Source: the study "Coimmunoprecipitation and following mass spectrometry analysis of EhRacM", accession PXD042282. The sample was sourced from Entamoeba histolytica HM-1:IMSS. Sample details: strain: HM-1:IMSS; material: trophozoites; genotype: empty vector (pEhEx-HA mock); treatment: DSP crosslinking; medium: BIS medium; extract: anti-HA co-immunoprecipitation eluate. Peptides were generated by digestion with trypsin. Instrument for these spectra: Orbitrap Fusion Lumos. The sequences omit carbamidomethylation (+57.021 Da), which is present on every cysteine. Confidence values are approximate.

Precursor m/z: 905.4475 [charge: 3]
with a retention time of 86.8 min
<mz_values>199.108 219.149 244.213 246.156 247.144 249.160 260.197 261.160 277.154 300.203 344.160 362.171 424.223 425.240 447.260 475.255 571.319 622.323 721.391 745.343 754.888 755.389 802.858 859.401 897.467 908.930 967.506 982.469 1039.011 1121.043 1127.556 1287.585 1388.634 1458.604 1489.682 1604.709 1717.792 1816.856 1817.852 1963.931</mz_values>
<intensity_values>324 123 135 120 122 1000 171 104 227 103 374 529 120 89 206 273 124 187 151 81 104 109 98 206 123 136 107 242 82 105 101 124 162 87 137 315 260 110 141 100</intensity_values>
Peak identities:
ion	m/z
y2	260.197
y7	897.467
y9	1127.556
y10	1287.585
y11	1388.634
y12	1489.682
y12²⁺	745.343
y13	1604.709
y13²⁺	802.858
y14	1717.792
y14²⁺	859.401
y15	1816.856
y15²⁺	908.930
y16	1963.931
y16²⁺	982.469
y17²⁺	1039.011
b2	277.154
b4	475.255
b15	1817.852
a2	249.160
a4	447.260
PT internal	199.108
FV-CO internal	219.149
FV internal	247.144
IF internal	261.160
PTY-H2O internal	344.160
PTY internal	362.171
YIF internal	424.223
PTYIF internal	622.323
PTYIFV internal	721.391
Potential peptides:
1. YIPTYIFVIDTTCTEHELEELK, almost certain, 99%
Modified residues: only the fixed ones
Elemental formula: C124H188N26O40S
Error: +0.4 ppm
Intensity explained: 85%
Cleavages seen: 13 of 21
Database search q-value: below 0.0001
Protein match: Protein transport protein SEC23 (EHI_008730, A0A8U0WPW4)
Protein's organism: Entamoeba histolytica
Neutral mass: 2713.321 Da
Residues the ladder does not order: Y1-I2, P3-T4, T14-E15, H16-E20, L21-K22